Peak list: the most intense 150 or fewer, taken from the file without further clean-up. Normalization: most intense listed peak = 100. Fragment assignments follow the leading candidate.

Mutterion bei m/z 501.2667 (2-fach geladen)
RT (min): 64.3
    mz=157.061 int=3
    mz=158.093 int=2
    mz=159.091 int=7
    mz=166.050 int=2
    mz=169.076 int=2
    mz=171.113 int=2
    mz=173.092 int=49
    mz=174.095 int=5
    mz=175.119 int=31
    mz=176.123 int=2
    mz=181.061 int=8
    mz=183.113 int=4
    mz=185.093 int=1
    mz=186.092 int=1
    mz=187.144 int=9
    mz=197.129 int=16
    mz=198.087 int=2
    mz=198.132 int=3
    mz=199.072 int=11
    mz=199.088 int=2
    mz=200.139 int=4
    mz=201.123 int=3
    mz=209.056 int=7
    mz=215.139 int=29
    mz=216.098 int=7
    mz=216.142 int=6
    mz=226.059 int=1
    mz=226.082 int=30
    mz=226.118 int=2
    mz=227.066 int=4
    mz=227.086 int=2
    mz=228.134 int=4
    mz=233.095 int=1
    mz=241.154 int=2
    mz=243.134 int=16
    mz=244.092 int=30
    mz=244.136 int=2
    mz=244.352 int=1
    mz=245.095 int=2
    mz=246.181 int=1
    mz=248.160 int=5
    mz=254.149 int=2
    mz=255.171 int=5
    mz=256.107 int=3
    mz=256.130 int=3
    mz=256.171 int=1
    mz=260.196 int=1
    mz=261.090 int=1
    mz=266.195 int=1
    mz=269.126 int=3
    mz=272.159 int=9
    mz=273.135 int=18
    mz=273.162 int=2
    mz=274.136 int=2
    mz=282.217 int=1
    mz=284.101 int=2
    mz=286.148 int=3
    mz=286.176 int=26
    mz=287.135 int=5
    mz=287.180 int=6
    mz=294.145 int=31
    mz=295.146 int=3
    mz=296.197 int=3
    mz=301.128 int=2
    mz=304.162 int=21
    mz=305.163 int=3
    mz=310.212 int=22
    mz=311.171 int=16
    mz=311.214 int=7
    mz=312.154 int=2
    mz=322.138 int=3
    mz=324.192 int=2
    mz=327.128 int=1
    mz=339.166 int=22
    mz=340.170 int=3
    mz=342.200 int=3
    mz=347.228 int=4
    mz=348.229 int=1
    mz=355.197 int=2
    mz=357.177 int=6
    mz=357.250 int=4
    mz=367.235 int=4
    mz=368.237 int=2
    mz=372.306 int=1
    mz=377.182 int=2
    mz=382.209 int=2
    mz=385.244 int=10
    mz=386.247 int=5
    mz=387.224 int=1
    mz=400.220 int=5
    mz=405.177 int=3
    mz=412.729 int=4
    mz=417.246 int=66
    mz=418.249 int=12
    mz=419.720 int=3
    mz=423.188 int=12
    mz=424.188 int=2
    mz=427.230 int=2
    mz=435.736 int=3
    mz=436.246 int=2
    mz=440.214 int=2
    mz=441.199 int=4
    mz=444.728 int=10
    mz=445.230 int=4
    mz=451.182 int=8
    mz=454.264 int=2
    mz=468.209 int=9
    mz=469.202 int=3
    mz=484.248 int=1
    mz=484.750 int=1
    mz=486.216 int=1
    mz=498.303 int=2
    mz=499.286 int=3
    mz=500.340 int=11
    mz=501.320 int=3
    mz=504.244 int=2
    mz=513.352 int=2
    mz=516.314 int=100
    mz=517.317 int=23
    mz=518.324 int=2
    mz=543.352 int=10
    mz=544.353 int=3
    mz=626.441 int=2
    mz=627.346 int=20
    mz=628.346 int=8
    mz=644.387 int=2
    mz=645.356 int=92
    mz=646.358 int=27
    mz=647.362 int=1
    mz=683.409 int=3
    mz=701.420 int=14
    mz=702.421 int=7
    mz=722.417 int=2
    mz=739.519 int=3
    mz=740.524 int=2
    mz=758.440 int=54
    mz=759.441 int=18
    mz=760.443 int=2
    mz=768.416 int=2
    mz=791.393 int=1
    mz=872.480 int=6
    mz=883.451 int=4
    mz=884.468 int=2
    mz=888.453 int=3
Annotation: 175.119 is y1, 304.162 is y2, 417.246 is y3, 516.314 is y4, 645.356 is y5, 758.440 is y6, 872.480 is y7, 244.092 is b2, 357.177 is b3, 486.216 is b4, 158.093 is y1-NH3, 286.148 is y2-H2O, 287.135 is y2-NH3, 400.220 is y3-NH3, 498.303 is y4-H2O, 499.286 is y4-NH3, 627.346 is y5-H2O, 226.082 is b2-H2O, 227.066 is b2-NH3, 339.166 is b3-H2O, 468.209 is b4-H2O, 216.098 is a2, 200.139 is internal NL-CO, 215.139 is internal LE-CO, 228.134 is internal NL, 243.134 is internal LE, 324.192 is internal LEV-H2O, 342.200 is internal LEV, 176.123 is y1 iso1, 216.142 is internal LE-CO iso1, 227.086 is b2-H2O iso1, 244.136 is internal LE iso1, 245.095 is b2 iso1, 305.163 is y2 iso1, 340.170 is b3-H2O iso1, 418.249 is y3 iso1, 517.317 is y4 iso1, 518.324 is y4 iso2, 628.346 is y5-H2O iso1, 646.358 is y5 iso1, 647.362 is y5 iso2, 759.441 is y6 iso1, 760.443 is y6 iso2
Possible peptides:
1) ENLEVLER (prob. 0.99)
Mass error: -0.1 ppm; Bond coverage: 7 of 7; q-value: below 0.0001; Species: Aquifex aeolicus; Residues the ladder does not order: none

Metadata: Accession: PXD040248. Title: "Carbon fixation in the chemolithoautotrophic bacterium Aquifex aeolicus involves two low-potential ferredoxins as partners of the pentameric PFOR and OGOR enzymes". Organism of origin: Aquifex aeolicus. Sample conditions: strain: VF5; material: cells; medium: SME mineral medium with thiosulfate under H2/CO2; time: late exponential phase; extract: total protein extract (5% SDS), S-Trap digestion. Enzymatic digestion was performed using trypsin. Fragmentation by HCD; spectra measured on Q Exactive.